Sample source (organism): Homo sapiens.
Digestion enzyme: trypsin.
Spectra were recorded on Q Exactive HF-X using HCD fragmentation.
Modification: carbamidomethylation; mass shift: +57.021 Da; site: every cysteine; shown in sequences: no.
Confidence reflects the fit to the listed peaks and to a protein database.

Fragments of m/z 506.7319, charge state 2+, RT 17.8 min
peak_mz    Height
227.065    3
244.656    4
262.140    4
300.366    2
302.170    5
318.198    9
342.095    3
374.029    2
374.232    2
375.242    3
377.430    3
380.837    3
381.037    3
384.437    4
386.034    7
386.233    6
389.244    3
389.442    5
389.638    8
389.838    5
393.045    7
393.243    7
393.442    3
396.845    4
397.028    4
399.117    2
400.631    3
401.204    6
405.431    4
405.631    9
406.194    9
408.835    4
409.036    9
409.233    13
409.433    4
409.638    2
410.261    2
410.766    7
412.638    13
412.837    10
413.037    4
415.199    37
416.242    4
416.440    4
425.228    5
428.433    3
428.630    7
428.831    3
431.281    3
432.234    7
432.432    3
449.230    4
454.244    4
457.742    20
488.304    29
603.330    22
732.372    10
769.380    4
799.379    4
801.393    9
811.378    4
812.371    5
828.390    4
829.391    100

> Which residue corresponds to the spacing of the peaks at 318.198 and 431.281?
The spacing comes out at 113.083. That corresponds to leucine or isoleucine (L/I), residue mass 113.084.

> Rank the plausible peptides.
LS[Phospho]EDGLHR[Label:13C(6)], 99%

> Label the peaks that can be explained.
488.304  y4
603.330  y5
457.742  p-H3PO4^2+
732.372  y6
801.393  y7-H3PO4
318.198  y2
401.204  y7-H3PO4^2+
302.170  y5^2+
244.656  y4^2+
431.281  y3

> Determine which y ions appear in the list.
y2, y3, y4, y5 and y6.

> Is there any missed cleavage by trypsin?
No missed sites.